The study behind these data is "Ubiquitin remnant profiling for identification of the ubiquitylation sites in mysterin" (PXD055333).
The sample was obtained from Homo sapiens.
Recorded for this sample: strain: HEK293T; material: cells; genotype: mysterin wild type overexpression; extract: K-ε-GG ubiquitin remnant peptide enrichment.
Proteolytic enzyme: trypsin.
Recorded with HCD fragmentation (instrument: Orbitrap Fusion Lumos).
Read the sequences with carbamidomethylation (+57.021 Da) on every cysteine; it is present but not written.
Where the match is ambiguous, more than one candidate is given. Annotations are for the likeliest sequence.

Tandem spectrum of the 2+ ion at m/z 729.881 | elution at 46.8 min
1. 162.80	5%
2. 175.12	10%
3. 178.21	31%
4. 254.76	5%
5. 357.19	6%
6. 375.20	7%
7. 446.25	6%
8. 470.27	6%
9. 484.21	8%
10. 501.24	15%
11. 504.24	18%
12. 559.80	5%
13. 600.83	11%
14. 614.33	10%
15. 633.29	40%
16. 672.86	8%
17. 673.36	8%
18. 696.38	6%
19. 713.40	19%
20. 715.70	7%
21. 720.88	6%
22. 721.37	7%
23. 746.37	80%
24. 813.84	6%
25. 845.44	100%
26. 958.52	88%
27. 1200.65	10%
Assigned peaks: 175.12 = y1+, 375.20 = y3+, 504.24 = y4+, 633.29 = y5+, 746.37 = y6+, 845.44 = y7+, 958.52 = y8+, 1200.65 = y9+, 600.83 = y9++, 501.24 = b4+, 614.33 = b5+, 713.40 = b6+, 357.19 = y3-H2O+, 484.21 = b4-NH3+, 720.88 = precursor-H2O++, 721.37 = precursor-NH3++, 470.27 = int NK[+114.0429]L
Putative peptide: GSNK[+114.0429]LVIEEAER (firm, 99%)
Modifications: a diglycine remnant of ubiquitin on K4; Intensity explained: 84%; Bond coverage: 8 of 11; Source protein: T-complex protein 1 subunit delta (CCT4, P50991); Order not shown by the fragments: G1-N3, A10-E11